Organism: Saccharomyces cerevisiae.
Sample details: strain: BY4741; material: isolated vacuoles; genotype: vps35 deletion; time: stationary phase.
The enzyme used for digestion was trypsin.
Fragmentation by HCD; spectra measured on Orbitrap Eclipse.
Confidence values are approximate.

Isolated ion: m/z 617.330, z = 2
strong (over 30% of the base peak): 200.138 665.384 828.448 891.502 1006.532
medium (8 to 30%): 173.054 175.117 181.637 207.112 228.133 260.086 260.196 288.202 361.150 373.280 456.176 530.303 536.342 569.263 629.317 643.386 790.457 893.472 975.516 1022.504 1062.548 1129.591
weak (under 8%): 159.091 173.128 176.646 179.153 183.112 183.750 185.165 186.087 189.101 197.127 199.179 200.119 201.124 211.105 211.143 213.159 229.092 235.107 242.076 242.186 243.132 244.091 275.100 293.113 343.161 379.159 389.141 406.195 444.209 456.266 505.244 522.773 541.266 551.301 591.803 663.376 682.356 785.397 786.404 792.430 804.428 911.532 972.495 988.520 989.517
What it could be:
#1 NLDTFLNQLR (almost certain)
Modified residues: none
Chemical formula: C54H88N16O17
Monoisotopic mass: 1232.6513 Da
Share of listed intensity explained: 34%
Bonds covered: 7 of 9
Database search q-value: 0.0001
Source protein: Recyclin-1 (RCY1, P39531)
Residues: 246-255
Taxon: Saccharomyces cerevisiae
Fragment annotation: 175.117 -> y1; 200.138 -> a2; 211.105 -> b2-NH3; 228.133 -> b2; 288.202 -> y2; 343.161 -> b3; 444.209 -> b4; 530.303 -> y4; 551.301 -> y9-H2O++; 643.386 -> y5; 790.457 -> y6; 891.502 -> y7; 988.520 -> y8-H2O; 989.517 -> y8-H2O isotope; 1006.532 -> y8
Further peaks fit a co-eluting peptide: GDSFYEYLLK, charge 2, m/z 617.80; its peaks: 173.054 -> b2; 260.086 -> b3; 260.196 -> y2; 373.280 -> y3; 536.342 -> y4; 665.384 -> y5; 828.448 -> y6; 975.516 -> y7; 1062.548 -> y8